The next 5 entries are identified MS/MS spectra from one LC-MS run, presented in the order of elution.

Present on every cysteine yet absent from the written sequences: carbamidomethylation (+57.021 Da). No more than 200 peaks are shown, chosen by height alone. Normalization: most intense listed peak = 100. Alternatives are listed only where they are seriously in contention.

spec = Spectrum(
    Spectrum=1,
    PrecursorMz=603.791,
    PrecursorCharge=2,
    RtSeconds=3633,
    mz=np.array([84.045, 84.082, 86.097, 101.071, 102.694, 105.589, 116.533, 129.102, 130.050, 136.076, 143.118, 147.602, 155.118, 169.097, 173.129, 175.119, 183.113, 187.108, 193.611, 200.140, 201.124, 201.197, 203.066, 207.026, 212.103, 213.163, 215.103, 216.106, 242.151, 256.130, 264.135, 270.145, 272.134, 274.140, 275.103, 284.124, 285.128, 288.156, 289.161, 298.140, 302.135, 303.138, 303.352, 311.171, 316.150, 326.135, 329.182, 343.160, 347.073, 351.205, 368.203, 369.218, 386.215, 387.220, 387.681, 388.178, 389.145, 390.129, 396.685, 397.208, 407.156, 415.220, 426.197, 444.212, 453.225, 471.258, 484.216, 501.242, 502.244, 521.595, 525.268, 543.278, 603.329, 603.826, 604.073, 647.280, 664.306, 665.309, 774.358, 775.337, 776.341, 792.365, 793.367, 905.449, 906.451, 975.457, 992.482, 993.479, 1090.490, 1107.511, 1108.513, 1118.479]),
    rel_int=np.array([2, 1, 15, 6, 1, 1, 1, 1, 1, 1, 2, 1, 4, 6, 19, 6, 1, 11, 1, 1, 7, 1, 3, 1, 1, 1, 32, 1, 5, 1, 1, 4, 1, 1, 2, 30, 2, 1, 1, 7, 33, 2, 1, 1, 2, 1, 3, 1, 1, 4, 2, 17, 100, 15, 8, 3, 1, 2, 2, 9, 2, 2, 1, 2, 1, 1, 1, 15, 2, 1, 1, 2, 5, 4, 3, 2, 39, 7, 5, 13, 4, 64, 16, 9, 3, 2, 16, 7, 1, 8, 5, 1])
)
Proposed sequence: VDSIQYDPNR (confidence 0.99)
Explained intensity: 88%
Backbone bonds with an ion: 9 of 9
Peaks accounted for: y1 at 175.119 | y2 at 289.161 | y3 at 386.215 | y4 at 501.242 | y5 at 664.306 | y6 at 792.365 | y6++ at 396.685 | y7 at 905.449 | y7++ at 453.225 | y8 at 992.482 | y9 at 1107.511 | b2 at 215.103 | b3 at 302.135 | b4 at 415.220 | b5 at 543.278 | y2-NH3 at 272.134 | y3-H2O at 368.203 | y4-NH3 at 484.216 | y5-NH3 at 647.280 | y6-H2O at 774.358 | y6-NH3 at 775.337 | y6-H2O++ at 387.681 | y8-NH3 at 975.457 | y9-NH3 at 1090.490 | b3-H2O at 284.124 | b4-H2O at 397.208 | b5-H2O at 525.268 | a2 at 187.108 | a3 at 274.140 | internal SI-CO at 173.129 | internal SI-H2O at 183.113 | internal SI at 201.124 | internal DS at 203.066 | internal PN at 212.103 | internal IQ at 242.151 | internal DSI-H2O at 298.140 | internal SIQ-H2O at 311.171 | internal DSI at 316.150 | internal SIQ at 329.182 | internal QYD at 407.156 | internal DSIQ at 444.212 | immonium Q-NH3 at 84.045 | immonium L/I at 86.097 | immonium Q at 101.071 | immonium Y at 136.076 | b2 M+1 at 216.106 | b3-H2O M+1 at 285.128 | b3 M+1 at 303.138 | y3 M+1 at 387.220 | y4 M+1 at 502.244 | y5 M+1 at 665.309 | y6-NH3 M+1 at 776.341 | y6 M+1 at 793.367 | y7 M+1 at 906.451 | y8 M+1 at 993.479 | y9 M+1 at 1108.513

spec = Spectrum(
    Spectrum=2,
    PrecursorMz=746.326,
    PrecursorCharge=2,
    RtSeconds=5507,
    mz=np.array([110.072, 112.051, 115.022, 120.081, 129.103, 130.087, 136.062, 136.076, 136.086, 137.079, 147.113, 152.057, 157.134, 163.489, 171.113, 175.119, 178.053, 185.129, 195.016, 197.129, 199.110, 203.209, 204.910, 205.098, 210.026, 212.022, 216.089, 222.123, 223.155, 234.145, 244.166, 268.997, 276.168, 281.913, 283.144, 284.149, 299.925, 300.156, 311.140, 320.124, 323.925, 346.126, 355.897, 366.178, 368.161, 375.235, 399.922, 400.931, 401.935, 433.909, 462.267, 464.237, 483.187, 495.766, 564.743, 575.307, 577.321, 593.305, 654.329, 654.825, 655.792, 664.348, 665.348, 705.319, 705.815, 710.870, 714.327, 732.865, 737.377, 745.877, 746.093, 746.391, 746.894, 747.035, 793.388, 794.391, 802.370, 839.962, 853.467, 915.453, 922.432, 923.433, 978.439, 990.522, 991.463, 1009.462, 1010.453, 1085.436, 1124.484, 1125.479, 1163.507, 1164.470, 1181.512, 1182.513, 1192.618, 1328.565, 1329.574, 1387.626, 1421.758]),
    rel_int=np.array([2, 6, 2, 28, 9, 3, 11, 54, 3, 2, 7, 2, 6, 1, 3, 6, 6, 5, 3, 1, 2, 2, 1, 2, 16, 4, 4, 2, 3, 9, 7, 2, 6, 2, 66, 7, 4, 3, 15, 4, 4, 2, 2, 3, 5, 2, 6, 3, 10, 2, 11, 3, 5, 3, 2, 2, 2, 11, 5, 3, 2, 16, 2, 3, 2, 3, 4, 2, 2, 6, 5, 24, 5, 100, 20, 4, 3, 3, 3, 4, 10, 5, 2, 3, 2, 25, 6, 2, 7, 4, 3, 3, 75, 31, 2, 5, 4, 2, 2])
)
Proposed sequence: YFGDSEEAMSVTR (confidence 0.99)
Explained intensity: 53%
Backbone bonds with an ion: 11 of 12
Peaks accounted for: y1 at 175.119 | y2 at 276.168 | y3 at 375.235 | y4 at 462.267 | y5 at 593.305 | y6 at 664.348 | y7 at 793.388 | y8 at 922.432 | y9 at 1009.462 | y10 at 1124.484 | y11 at 1181.512 | b2 at 311.140 | b3 at 368.161 | b4 at 483.187 | y11-H2O at 1163.507 | y12-H2O++ at 655.792 | a2 at 283.144 | internal FG at 205.098 | internal FGD at 320.124 | internal SEE at 346.126 | immonium F at 120.081 | immonium Y at 136.076 | immonium Y M+1 at 137.079 | a2 M+1 at 284.149 | y6 M+1 at 665.348 | y7 M+1 at 794.391 | y8 M+1 at 923.433 | y10 M+1 at 1125.479 | y11 M+1 at 1182.513

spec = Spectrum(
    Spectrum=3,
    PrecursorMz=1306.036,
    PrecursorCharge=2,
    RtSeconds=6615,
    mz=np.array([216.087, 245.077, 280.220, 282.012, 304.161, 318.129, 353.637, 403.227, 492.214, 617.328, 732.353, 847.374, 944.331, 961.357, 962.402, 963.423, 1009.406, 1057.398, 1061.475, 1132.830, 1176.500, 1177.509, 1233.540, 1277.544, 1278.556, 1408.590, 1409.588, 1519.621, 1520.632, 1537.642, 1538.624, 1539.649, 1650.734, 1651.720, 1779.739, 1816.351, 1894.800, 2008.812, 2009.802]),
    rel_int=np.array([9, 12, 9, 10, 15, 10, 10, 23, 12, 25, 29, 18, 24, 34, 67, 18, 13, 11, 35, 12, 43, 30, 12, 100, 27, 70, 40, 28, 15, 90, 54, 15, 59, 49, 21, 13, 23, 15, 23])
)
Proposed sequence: VMDEQDNEIEMTDVDDDDVVER (confidence 0.99)
Explained intensity: 76%
Backbone bonds with an ion: 14 of 21
Peaks accounted for: y2 at 304.161 | y3 at 403.227 | y5 at 617.328 | y6 at 732.353 | y7 at 847.374 | y8 at 962.402 | y9 at 1061.475 | y10 at 1176.500 | y11 at 1277.544 | y12 at 1408.590 | y13 at 1537.642 | y14 at 1650.734 | y15 at 1779.739 | y17 at 2008.812 | b8 at 961.357 | y13-H2O at 1519.621 | b8-NH3 at 944.331 | b9-NH3 at 1057.398 | internal DE at 245.077 | y10 M+1 at 1177.509 | y11 M+1 at 1278.556 | y12 M+1 at 1409.588 | y13-H2O M+1 at 1520.632 | y17 M+1 at 2009.802

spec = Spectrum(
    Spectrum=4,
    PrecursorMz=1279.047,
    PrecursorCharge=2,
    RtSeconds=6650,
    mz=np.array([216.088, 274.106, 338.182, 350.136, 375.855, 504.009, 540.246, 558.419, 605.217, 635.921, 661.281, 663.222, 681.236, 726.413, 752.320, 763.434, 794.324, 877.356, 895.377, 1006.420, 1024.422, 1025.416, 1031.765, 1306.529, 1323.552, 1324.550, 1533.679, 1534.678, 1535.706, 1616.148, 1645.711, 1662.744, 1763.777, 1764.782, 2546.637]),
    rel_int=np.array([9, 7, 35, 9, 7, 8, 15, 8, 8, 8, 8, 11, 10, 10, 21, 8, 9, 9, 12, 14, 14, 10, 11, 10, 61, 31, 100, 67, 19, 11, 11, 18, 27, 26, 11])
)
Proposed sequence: DYGESELTEPLPDSASNPDSDYR (confidence 0.90)
Explained intensity: 79%
Backbone bonds with an ion: 9 of 22
Peaks accounted for: y2 at 338.182 | y4 at 540.246 | y6 at 752.320 | y12 at 1323.552 | y15 at 1662.744 | y16 at 1763.777 | b6 at 681.236 | b7 at 794.324 | b8 at 895.377 | b9 at 1024.422 | b14 at 1533.679 | y9-H2O at 1006.420 | y12-NH3 at 1306.529 | y15-NH3 at 1645.711 | b6-H2O at 663.222 | b8-H2O at 877.356 | internal GES at 274.106 | internal YGE at 350.136 | y12 M+1 at 1324.550 | b14 M+1 at 1534.678 | y16 M+1 at 1764.782

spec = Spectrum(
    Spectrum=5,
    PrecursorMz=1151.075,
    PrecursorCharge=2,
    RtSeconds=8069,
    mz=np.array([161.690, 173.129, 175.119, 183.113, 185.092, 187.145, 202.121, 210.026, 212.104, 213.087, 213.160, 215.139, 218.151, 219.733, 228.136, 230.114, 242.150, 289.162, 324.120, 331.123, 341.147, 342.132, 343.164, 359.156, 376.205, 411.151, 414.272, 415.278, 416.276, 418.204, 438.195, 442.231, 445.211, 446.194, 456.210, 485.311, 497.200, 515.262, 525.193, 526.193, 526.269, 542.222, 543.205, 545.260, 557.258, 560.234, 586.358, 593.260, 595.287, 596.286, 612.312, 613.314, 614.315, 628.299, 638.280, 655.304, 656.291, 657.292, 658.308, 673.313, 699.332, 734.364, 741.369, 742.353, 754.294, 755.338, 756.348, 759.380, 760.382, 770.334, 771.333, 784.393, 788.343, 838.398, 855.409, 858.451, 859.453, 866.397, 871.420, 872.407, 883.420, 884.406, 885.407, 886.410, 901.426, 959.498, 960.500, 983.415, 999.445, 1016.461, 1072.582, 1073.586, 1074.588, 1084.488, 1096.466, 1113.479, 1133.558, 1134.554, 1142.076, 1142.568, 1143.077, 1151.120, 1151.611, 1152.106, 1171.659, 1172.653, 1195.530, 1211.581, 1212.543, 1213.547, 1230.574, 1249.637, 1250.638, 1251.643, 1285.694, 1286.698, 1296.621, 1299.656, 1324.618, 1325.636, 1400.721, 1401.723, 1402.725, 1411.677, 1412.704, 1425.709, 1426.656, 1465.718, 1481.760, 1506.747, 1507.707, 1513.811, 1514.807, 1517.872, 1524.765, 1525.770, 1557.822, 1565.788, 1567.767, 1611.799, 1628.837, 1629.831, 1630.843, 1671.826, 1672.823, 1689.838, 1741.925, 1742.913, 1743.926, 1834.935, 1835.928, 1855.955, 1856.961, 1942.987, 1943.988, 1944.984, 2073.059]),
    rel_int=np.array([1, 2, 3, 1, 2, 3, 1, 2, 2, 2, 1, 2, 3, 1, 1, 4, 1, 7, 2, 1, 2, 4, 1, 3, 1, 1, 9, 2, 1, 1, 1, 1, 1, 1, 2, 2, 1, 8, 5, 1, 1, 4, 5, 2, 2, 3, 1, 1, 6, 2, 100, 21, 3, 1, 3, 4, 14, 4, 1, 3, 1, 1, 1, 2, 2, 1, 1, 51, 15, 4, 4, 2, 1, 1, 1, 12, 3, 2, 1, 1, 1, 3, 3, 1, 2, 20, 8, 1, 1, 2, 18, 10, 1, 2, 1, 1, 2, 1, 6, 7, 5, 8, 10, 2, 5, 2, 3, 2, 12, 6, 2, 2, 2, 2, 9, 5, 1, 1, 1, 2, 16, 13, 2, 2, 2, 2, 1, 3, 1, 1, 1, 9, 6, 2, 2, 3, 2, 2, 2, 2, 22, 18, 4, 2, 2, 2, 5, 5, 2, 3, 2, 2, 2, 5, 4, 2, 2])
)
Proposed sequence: QTESNIDIDNVLTVFPPENR (confidence 0.99)
Explained intensity: 79%
Backbone bonds with an ion: 18 of 19
Peaks accounted for: y1 at 175.119 | y2 at 289.162 | y3 at 418.204 | y4 at 515.262 | y5 at 612.312 | y6 at 759.380 | y7 at 858.451 | y8 at 959.498 | y9 at 1072.582 | y10 at 1171.659 | y11 at 1285.694 | y12 at 1400.721 | y13 at 1513.811 | y14 at 1628.837 | y15 at 1741.925 | y16 at 1855.955 | y17 at 1942.987 | b2 at 230.114 | b3 at 359.156 | b4 at 446.194 | b5 at 560.234 | b6 at 673.313 | b7 at 788.343 | b8 at 901.426 | b9 at 1016.461 | b15 at 1689.838 | y5-NH3 at 595.287 | y6-H2O at 741.369 | y6-NH3 at 742.353 | y14-NH3 at 1611.799 | b2-H2O at 212.104 | b2-NH3 at 213.087 | b3-H2O at 341.147 | b3-NH3 at 342.132 | b5-H2O at 542.222 | b5-NH3 at 543.205 | b6-H2O at 655.304 | b6-NH3 at 656.291 | b7-H2O at 770.334 | b8-H2O at 883.420 | b8-NH3 at 884.406 | b10-NH3 at 1113.479 | b11-NH3 at 1212.543 | b12-NH3 at 1325.636 | b13-H2O at 1425.709 | b13-NH3 at 1426.656 | b14-H2O at 1524.765 | b15-H2O at 1671.826 | a2 at 202.121 | p-H2O++ at 1142.076 | internal LT-CO at 187.145 | internal VL at 213.160 | internal LT at 215.139 | internal NI at 228.136 | internal ESN at 331.123 | internal NID at 343.164 | internal IDNV at 442.231 | y5-NH3 M+1 at 596.286 | y5 M+1 at 613.314 | y5 M+2 at 614.315 | b6-NH3 M+1 at 657.292 | y6 M+1 at 760.382 | y7 M+1 at 859.453 | b8-NH3 M+1 at 885.407 | b8-NH3 M+2 at 886.410 | y8 M+1 at 960.500 | y9 M+1 at 1073.586 | y9 M+2 at 1074.588 | p-H2O++ M+1 at 1142.568 | p-H2O++ M+2 at 1143.077 | y10 M+1 at 1172.653 | b11-NH3 M+1 at 1213.547 | y11 M+1 at 1286.698 | y12 M+1 at 1401.723 | y12 M+2 at 1402.725 | y13 M+1 at 1514.807 | b14-H2O M+1 at 1525.770 | y14 M+1 at 1629.831 | y14 M+2 at 1630.843 | b15-H2O M+1 at 1672.823 | y16 M+1 at 1856.961 | y17 M+1 at 1943.988 | y17 M+2 at 1944.984

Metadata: Taxonomy: Staphylococcus aureus. The sample: material: cytoplasmic proteins; method: label-free nanoLC-MS/MS. Digest: trypsin.